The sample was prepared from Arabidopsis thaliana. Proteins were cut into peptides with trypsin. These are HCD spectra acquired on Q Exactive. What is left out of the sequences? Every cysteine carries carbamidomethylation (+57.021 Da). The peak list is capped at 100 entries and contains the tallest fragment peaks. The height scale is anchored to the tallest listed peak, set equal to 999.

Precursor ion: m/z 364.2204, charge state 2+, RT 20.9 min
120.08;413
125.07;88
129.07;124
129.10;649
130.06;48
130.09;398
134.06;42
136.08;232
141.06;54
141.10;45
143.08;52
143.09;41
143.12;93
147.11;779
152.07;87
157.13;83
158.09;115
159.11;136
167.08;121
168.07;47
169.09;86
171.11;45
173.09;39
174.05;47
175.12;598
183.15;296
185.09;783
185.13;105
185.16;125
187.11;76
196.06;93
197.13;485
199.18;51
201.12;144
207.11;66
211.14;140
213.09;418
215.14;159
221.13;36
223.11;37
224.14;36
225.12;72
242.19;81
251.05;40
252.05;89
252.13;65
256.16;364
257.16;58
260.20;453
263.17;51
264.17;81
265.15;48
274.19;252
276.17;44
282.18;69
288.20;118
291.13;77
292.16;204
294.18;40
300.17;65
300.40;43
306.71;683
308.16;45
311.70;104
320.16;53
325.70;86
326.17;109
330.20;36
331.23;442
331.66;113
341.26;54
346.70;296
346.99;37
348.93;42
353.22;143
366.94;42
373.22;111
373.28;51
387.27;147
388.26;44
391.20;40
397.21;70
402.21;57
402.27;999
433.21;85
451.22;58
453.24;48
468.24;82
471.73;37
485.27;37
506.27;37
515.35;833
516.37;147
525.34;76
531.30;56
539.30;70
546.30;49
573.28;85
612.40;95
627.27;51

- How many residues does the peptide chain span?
  The peptide is 7 residues long.

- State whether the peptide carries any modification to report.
  The answer is no.

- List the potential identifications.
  {"DPIAALK": "confident, 99%"}

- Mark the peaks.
  129.10,y(1)-H2O
130.09,y(1)-NH3
143.08,int. AA
147.11,y(1)
157.13,int. IA-CO
183.15,int. PI-CO
185.09,a(2)
185.13,int. IA
211.14,int. PI
213.09,b(2)
242.19,y(2)-H2O
256.16,int. IAA
260.20,y(2)
282.18,int. PIA
306.71,y(6)²⁺
308.16,b(3)-H2O
326.17,b(3)
331.23,y(3)
353.22,int. PIAA
397.21,b(4)
402.27,y(4)
468.24,b(5)
515.35,y(5)
612.40,y(6)

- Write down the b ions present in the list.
  b2, b3, b4 and b5.

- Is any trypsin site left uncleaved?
  No, none.